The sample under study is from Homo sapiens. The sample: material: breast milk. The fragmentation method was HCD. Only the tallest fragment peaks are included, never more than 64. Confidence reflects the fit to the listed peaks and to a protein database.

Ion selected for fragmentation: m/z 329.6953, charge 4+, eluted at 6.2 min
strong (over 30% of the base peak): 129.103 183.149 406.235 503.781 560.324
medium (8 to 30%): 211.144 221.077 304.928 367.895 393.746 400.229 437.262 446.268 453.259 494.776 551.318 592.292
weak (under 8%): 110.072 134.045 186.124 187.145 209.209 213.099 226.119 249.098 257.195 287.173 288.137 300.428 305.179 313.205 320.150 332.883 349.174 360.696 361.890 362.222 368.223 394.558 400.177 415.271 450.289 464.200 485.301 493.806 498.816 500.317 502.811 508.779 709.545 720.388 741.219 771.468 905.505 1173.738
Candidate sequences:
- VPLTGKKKDKSD (confidence 99%)
Mass error: +1.0 ppm | Intensity explained: 72% | Bond coverage: 10 of 11 | Source protein: Transmembrane protein 263 (TMEM263, Q8WUH6) | Residues: 105-116 | Measured neutral mass: 1314.752 Da | Stretches of unproven order: G5-K6
Peak identities:
| m/z | ion |
|---|---|
| 134.045 | y1 |
| 221.077 | y2 |
| 349.174 | y3 |
| 464.200 | y4 |
| 592.292 | y5 |
| 720.388 | y6 |
| 360.696 | y6^2+ |
| 905.505 | y8 |
| 453.259 | y8^2+ |
| 503.781 | y9^2+ |
| 560.324 | y10^2+ |
| 406.235 | y11^3+ |
| 304.928 | y11^4+ |
| 288.137 | y5-NH3^2+ |
| 494.776 | y9-H2O^2+ |
| 551.318 | y10-H2O^2+ |
| 183.149 | int(PL-CO) |
| 186.124 | int(GK) |
| 211.144 | int(PL) |
| 287.173 | int(TGK) |
| 500.317 | int(KKKD) |
| 305.179 | y11^4+ iso1 |